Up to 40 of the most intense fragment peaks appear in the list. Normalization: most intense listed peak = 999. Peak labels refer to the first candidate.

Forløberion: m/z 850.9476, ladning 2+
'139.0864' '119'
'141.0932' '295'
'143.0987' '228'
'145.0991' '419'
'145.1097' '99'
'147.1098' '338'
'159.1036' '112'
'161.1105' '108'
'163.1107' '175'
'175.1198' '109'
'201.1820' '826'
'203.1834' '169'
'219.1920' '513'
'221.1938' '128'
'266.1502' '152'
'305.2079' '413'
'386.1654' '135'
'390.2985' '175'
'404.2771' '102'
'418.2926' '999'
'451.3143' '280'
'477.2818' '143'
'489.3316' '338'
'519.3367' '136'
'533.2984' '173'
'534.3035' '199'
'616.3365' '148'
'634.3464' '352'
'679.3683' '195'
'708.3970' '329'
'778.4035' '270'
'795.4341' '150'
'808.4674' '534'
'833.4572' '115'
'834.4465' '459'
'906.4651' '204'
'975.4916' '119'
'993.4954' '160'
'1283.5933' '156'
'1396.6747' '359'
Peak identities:
mz,ion
451.3143,y1
708.3970,y3
795.4341,y4
1283.5933,y8
418.2926,b1
489.3316,b2
778.4035,b4
906.4651,b5
993.4954,b6
975.4916,b6-H2O
390.2985,a1
Leading candidate: [iTRAQ8plex]-LAC[Propionamide]DQSPC[Carbamidomethyl]K[iTRAQ8plex] [moderate, 75%]

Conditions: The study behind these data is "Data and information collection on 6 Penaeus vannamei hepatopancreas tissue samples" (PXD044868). The sample under study is from Penaeus vannamei. Experimental condition: material: hepatopancreas; treatment: white spot syndrome virus infection; time: 12 h post infection. Proteins were subjected to digestion with trypsin. Recorded on Q Exactive HF.